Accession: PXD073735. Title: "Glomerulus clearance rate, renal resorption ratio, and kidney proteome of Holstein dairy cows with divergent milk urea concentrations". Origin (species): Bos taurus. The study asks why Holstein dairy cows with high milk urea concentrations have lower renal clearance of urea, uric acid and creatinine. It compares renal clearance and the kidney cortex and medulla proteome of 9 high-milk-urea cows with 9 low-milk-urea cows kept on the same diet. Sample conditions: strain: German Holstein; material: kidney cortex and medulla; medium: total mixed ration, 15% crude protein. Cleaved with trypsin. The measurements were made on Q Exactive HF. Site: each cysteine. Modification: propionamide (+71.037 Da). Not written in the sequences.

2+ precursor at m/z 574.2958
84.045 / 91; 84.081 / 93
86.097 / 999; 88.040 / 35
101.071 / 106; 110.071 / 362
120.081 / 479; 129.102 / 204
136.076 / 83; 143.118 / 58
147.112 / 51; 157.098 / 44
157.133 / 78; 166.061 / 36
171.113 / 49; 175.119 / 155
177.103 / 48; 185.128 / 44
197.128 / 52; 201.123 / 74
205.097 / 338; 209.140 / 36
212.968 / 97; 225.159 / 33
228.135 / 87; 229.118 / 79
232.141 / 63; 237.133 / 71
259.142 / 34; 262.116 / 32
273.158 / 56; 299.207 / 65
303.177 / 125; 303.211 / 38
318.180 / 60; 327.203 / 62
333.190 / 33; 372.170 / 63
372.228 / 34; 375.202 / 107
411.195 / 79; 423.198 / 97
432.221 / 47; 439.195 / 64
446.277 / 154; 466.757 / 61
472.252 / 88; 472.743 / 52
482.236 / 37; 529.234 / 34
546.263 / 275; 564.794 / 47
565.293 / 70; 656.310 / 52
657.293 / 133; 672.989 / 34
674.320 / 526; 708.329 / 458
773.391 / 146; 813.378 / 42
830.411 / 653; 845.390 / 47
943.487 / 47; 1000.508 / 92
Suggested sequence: FGLGVQNEAGR, 99%
Matched intensity: 66% | Cleavages seen: 10 of 10 | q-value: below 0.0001 | Observed mass: 1146.577 Da
Annotation: 84.05 imm. E-H2O, 86.10 imm. L/I, 101.07 imm. Q, 120.08 imm. F, 129.10 GV-CO internal, 143.12 GL-CO internal, 157.10 GV internal, 171.11 GL internal, 175.12 y1, 177.10 a2, 205.10 b2, 228.14 VQ internal, 232.14 y2, 303.18 y3, 318.18 b3, 327.20 GLGV internal, 375.20 b4, 432.22 y4, 472.25 y9++, 529.23 y5-NH3, 546.26 y5, 565.29 precursor-H2O++, 656.31 y6-H2O, 657.29 y6-NH3, 674.32 y6, 773.39 y7, 813.38 y8-NH3, 830.41 y8, 943.49 y9, 1000.51 y10